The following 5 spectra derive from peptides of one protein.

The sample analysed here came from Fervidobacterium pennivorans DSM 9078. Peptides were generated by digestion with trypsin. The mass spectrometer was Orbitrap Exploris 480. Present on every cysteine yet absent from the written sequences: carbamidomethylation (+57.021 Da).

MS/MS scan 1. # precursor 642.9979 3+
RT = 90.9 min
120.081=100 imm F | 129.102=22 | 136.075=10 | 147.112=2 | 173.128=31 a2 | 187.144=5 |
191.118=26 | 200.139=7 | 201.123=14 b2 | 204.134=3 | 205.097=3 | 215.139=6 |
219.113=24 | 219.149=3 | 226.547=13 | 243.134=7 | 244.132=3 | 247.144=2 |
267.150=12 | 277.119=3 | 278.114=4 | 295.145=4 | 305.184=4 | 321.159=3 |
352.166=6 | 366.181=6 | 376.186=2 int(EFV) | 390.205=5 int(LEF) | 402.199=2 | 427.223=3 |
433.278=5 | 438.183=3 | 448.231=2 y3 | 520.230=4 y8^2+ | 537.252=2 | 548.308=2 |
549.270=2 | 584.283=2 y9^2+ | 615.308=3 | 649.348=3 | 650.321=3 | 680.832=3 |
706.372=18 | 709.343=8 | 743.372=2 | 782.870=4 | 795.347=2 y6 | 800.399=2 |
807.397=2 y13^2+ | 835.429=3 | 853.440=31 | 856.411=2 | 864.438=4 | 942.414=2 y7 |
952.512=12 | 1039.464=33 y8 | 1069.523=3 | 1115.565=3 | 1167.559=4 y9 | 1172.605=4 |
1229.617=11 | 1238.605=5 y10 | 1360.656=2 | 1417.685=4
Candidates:
#1 TVLEFVAKPFSMEWSR: 0.99

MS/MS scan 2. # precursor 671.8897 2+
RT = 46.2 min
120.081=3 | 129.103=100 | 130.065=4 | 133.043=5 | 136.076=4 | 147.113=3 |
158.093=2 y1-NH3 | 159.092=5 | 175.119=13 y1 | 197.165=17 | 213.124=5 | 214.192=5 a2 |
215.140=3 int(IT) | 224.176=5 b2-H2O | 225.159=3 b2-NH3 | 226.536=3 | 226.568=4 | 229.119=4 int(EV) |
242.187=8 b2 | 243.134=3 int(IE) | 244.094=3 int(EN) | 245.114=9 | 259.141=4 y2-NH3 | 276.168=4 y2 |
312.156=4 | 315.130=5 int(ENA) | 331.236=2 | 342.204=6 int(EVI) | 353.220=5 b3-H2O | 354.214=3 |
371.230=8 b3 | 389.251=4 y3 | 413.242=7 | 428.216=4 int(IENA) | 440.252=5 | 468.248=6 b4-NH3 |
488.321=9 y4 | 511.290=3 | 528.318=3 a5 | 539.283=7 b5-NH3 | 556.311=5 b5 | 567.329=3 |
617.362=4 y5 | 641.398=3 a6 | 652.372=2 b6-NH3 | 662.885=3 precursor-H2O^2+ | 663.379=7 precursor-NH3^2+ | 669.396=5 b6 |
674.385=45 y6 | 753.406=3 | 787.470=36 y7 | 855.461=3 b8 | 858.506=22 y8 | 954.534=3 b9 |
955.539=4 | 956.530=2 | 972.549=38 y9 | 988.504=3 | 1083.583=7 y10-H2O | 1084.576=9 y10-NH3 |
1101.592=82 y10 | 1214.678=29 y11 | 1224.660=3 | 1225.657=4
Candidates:
#1 KIENAIGEVITR: 0.99

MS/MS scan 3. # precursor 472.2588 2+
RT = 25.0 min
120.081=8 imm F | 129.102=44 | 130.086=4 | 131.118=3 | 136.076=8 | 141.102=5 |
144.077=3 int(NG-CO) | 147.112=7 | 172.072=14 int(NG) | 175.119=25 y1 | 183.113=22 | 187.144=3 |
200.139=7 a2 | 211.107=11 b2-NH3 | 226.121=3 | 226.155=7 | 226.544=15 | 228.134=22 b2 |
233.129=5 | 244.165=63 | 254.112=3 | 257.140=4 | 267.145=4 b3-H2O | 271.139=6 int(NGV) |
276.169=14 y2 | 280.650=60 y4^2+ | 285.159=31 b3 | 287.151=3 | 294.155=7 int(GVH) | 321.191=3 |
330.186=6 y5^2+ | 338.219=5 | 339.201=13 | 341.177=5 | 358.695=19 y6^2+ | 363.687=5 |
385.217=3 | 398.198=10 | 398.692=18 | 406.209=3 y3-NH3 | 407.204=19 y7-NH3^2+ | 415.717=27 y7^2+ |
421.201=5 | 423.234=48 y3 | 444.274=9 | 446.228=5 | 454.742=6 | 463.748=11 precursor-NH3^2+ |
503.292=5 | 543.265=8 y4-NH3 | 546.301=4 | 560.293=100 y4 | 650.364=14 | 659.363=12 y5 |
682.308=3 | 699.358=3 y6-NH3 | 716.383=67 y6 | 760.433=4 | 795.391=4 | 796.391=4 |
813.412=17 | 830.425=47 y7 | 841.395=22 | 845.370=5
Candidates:
#1 LNGVHFTR: 0.99

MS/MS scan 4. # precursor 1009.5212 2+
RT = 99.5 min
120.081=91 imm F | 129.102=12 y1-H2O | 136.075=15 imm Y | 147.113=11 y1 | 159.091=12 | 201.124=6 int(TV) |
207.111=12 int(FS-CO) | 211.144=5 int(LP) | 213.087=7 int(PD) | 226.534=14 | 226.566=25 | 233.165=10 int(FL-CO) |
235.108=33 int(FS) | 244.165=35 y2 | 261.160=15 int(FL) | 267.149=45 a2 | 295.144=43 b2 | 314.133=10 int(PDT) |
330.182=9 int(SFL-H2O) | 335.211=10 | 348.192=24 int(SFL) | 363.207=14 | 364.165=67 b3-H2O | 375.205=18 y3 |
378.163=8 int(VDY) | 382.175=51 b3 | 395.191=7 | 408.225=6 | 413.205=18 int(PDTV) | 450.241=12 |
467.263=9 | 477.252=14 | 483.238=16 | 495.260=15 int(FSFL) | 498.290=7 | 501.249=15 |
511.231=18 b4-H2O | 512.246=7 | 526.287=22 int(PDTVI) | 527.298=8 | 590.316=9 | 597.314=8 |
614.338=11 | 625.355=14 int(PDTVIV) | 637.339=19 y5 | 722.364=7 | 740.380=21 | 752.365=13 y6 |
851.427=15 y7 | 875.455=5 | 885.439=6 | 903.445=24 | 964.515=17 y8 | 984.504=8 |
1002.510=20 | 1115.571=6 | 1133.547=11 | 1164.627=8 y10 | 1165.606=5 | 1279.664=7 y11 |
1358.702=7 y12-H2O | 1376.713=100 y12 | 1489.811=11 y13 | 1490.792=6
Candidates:
#1 FFSFLPDTVIVDYVMPK: 0.99

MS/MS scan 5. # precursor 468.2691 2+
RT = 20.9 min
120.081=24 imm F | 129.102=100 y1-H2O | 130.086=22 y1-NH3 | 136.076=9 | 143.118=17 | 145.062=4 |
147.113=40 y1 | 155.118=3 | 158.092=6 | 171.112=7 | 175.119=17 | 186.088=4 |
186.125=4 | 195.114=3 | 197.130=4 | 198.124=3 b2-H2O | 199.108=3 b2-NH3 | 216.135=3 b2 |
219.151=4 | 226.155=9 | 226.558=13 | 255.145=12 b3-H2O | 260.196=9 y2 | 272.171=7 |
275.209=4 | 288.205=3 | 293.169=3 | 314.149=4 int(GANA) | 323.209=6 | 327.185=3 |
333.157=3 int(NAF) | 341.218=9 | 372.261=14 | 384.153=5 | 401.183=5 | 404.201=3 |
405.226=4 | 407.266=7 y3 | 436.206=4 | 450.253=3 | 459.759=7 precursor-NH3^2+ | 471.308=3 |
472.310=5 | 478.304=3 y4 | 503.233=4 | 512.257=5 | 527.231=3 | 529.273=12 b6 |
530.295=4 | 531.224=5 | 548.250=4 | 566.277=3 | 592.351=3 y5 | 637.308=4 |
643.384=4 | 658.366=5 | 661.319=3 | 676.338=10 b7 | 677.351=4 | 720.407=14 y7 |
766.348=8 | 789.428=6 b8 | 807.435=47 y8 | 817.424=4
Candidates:
#1 KSGANAFLK: 0.99

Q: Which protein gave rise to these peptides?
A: CheY-like receiver domain-containing protein (Ferpe_1330, H9UD14).

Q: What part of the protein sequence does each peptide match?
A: FFSFLPDTVIVDYVMPK (41-57), LNGVHFTR (58-65), KSGANAFLK (95-103), TVLEFVAKPFSMEWSR (114-129), KIENAIGEVITR (241-252).

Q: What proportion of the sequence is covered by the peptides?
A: Together they cover 62 out of 436 residues (14%).